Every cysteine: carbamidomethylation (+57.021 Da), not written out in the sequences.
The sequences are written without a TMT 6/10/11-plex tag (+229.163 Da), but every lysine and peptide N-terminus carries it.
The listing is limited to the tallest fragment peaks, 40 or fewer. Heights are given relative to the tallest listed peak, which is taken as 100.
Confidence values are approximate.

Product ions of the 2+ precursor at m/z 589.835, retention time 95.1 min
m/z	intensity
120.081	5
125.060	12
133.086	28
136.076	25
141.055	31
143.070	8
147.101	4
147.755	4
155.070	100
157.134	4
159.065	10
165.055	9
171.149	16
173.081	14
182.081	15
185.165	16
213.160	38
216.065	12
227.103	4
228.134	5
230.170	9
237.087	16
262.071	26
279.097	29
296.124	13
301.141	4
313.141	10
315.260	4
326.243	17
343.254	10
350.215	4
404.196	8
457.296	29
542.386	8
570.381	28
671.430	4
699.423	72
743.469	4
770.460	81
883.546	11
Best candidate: LNLEAINY
Probability: 99%
Modified residues: only the fixed ones
Elemental formula: C51[13C]4H88N11[15N]O16
Intensity explained: 46%
Protein's organism: Homo sapiens
Cleavage: one end was not made by the enzyme
Order taken from the database: none
Fragment matches:
- y1, 182.081
- y2, 296.124
- b1, 343.254
- b2, 457.296
- b3, 570.381
- b4, 699.423
- b5, 770.460
- b6, 883.546
- y2-NH3, 279.097
- a1, 315.260
- a3, 542.386
- a4, 671.430
- int(NL), 228.134
- imm(Y), 136.076
- tag ion, 230.170

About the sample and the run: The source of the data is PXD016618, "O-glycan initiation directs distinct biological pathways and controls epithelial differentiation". The material is from Homo sapiens. Reduction, alkylation, tryptic digestion, neuraminidase desialylation, TMT10plex labelling of wild type and GALNT1/2/3 knockout clones, Jacalin lectin weak affinity enrichment, high pH fractionation; nanoLC on Orbitrap Fusion with HCD/ETD fragmentation. Experimental condition: run type: fraction series; strain: HaCaT; material: keratinocyte cell line; extract: Jacalin lectin enriched desialylated O-glycopeptides; method: TMT10plex, Orbitrap Fusion, HCD/ETD; mixed conditions: wild type, GALNT1 knockout, GALNT2 knockout, GALNT3 knockout (three clones each); fraction: high pH fraction 4. Peptides were produced with trypsin as the protease.